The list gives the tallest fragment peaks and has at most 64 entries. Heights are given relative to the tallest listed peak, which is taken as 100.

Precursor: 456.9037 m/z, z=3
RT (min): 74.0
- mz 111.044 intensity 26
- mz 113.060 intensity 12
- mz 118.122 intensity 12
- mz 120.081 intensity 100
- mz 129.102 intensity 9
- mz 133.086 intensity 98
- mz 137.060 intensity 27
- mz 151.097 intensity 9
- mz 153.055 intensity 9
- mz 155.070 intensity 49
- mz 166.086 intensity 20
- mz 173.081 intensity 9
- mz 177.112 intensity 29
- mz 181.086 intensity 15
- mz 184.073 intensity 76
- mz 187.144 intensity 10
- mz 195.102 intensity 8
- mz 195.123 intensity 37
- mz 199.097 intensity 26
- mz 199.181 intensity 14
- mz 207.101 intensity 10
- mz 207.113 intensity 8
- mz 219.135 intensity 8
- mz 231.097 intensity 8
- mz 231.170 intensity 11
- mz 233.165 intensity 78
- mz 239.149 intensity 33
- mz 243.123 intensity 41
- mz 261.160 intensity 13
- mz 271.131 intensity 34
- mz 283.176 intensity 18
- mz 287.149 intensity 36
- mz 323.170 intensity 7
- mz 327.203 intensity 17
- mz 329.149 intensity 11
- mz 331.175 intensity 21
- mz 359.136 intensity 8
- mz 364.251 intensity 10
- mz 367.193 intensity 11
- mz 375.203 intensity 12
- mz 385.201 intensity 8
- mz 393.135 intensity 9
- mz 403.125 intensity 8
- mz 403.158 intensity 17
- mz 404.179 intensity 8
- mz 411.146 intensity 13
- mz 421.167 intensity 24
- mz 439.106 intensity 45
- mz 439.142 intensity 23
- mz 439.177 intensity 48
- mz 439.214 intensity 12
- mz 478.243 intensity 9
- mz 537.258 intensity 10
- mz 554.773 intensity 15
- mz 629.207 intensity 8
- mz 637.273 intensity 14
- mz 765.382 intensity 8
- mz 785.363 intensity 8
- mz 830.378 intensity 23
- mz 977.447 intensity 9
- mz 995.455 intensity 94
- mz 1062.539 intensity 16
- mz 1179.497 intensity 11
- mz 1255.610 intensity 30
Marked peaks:
  166.086 y1
  329.149 y2
  637.273 y5
  995.455 y8
  554.773 y9^2+
  1255.610 y10
  261.160 b2
  977.447 y8-H2O
  233.165 a2
  120.081 F immonium
Possible sequences:
#1 IFITEKHGNYF (secure)
Modifications: none
Formula: C66H93N15O17
Monoisotopic mass: 1367.6874 Da
Mass error: +1.4 ppm
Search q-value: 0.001
Order taken from the database: T4-K6, H7-N9

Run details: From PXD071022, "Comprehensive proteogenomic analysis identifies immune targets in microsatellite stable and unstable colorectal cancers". The sample comes from Homo sapiens. Recorded for this sample: material: primary tumor tissue (sigmoid colon); clinical group: colon adenocarcinoma; extract: HLA class I peptides (W6/32 immunoprecipitation). The peptides were not produced by a protease digestion step. The instrument in this experiment was Orbitrap Ascend.